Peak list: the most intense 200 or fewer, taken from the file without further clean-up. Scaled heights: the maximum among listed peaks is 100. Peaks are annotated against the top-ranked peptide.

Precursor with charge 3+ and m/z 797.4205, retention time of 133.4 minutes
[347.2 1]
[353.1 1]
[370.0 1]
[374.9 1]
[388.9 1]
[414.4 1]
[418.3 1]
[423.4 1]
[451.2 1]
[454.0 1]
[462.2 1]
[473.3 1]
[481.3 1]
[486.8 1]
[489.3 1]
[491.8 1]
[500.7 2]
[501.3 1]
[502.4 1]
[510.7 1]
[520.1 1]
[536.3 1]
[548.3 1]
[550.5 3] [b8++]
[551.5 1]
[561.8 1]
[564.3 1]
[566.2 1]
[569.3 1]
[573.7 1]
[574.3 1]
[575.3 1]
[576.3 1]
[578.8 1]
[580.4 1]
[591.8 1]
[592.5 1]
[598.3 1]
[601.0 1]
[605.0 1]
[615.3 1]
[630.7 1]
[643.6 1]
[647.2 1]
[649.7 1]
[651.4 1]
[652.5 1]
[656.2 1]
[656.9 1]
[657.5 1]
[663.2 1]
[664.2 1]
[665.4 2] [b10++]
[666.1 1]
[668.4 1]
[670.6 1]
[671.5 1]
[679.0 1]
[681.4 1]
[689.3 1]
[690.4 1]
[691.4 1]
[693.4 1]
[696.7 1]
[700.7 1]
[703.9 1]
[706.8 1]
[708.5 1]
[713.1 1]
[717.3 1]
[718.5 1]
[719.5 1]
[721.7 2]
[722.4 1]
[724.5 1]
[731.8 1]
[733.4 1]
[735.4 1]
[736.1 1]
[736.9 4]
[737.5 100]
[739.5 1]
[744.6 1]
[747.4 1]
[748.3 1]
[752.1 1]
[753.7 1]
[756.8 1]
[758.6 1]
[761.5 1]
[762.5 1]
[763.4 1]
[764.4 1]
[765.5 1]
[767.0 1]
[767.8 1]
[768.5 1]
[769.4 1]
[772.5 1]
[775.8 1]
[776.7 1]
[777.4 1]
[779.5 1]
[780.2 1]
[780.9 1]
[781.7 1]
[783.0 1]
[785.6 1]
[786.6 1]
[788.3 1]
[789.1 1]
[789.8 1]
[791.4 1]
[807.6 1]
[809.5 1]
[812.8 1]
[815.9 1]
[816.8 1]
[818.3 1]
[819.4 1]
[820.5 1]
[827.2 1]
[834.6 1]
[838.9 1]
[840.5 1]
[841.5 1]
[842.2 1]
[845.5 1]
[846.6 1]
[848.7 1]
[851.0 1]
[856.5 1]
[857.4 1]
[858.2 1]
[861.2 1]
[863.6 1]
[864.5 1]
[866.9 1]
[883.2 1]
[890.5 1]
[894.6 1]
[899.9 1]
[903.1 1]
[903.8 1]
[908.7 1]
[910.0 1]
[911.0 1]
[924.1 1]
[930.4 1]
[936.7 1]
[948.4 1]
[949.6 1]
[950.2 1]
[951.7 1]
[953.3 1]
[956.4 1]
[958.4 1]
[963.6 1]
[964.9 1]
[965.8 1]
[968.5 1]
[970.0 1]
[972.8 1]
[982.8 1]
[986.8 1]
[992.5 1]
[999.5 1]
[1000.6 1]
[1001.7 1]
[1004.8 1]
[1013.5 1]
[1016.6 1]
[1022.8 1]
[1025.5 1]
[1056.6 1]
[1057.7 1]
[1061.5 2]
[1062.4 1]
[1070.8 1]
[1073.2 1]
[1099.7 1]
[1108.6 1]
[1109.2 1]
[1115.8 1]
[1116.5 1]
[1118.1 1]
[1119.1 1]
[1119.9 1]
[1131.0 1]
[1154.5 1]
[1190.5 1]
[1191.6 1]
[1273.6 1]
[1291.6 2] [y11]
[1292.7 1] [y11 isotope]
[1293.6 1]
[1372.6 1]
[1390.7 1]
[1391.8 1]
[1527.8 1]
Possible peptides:
#1 [TMTpro]-LASLSSHVTELEEDLDTAR - high, 90%
Modifications: a TMTpro tag on the N-terminus
Elemental formula: C95[13C]7H169N25[15N]2O38
Calculated mass: 2389.2297 Da
Error: +4.2 ppm
Share of listed intensity explained: 5%
Protein match: Liprin-alpha-1 (PPFIA1, Q13136)
Species: Homo sapiens
Precursor neutral mass: 2389.240 Da

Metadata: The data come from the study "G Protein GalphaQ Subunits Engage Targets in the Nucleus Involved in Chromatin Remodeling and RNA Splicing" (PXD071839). The sample derives from Homo sapiens. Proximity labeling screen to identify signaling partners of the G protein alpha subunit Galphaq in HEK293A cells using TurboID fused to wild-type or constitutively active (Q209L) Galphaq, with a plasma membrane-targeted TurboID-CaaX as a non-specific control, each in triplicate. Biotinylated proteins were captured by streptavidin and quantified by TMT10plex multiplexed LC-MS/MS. Sample details: strain: HEK293A; material: cells; extract: streptavidin pulldown of biotinylated proteins; multiplexed conditions: Galphaq(Q209L)-TurboID, Galphaq(wild type)-TurboID, TurboID-CaaX control. Digestion enzyme: trypsin. Instrument used: Orbitrap Fusion. Fragmentation used: CID. The fragment scans are low resolution (about ±0.5 m/z).